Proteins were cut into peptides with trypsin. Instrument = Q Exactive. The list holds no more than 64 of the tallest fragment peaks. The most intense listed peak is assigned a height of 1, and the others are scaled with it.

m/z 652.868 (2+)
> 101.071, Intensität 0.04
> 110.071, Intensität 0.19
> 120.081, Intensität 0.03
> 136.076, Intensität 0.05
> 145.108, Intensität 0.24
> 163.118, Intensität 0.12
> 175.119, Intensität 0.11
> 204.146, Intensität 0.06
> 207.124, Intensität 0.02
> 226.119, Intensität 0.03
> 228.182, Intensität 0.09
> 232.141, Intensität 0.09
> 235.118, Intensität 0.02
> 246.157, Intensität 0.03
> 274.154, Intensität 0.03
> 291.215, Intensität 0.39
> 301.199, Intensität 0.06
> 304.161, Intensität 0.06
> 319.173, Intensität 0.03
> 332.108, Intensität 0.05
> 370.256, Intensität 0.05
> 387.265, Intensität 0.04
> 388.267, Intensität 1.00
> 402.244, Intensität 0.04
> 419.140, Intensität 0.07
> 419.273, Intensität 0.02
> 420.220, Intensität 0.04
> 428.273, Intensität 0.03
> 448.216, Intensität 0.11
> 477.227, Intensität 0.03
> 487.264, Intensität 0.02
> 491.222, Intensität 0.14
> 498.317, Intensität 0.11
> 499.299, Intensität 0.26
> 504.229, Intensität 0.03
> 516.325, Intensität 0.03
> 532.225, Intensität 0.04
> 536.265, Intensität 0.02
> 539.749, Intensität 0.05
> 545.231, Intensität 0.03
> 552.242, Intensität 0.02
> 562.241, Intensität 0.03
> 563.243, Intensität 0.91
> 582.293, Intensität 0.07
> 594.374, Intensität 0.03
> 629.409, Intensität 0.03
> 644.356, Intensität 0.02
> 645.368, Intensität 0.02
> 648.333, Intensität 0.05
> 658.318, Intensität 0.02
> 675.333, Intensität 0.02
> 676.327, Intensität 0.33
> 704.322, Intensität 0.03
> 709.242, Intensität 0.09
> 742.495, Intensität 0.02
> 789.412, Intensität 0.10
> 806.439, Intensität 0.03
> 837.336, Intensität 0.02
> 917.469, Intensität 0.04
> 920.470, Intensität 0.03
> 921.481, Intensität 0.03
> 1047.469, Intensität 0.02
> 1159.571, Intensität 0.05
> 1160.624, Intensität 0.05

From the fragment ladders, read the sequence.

The uncharged mass of the precursor at m/z 652.868 (2+) is 1303.721 Da.

y ions: C-terminus first, starting mass water plus a proton (19.018):
y1 291.215: +272.197 = K(+144.10)
y2 388.267: +97.052 = P
y3 516.325: +128.058 = Q
y4 629.409: +113.084 = L/I
y5 742.495: +113.086 = L/I
Spacing between the final y ion and MH+: 562.23 = a gap, not read here

b series, read from the N-terminus, starting from a proton (1.007):
b1 232.141: +231.134 = S with the terminal +144.10
b2 319.173: +87.032 = S
b3 448.216: +129.043 = E
b4 563.243: +115.027 = D
b5 676.327: +113.084 = L/I
b6 789.412: +113.085 = L/I
b7 917.469: +128.057 = Q
From: last b ion; to: whole peptide (MH+ - H2O); difference: 369.25 = a gap consistent with K(+144.10) + P

The assignment is (itraq4)-SSEDIIQPK(itraq4), and calculation gives its mass as 1303.723 Da. The mass differences alone cannot distinguish L from I.

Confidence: 99%
Explained peaks: 101.07 is immonium Q | 145.11 is cleaved tag | 204.15 is a1 | 226.12 is int(QP) | 232.14 is b1 | 291.22 is y1 | 319.17 is b2 | 332.11 is int(SED) | 370.26 is y2-18 | 388.27 is y2 | 420.22 is a3 | 448.22 is b3 | 498.32 is y3-18 | 499.30 is y3-17 | 516.33 is y3 | 545.23 is b4-18 | 563.24 is b4 | 629.41 is y4 | 644.36 is p-17(2+) | 648.33 is a5 | 658.32 is b5-18 | 676.33 is b5 | 742.50 is y5 | 789.41 is b6 | 917.47 is b7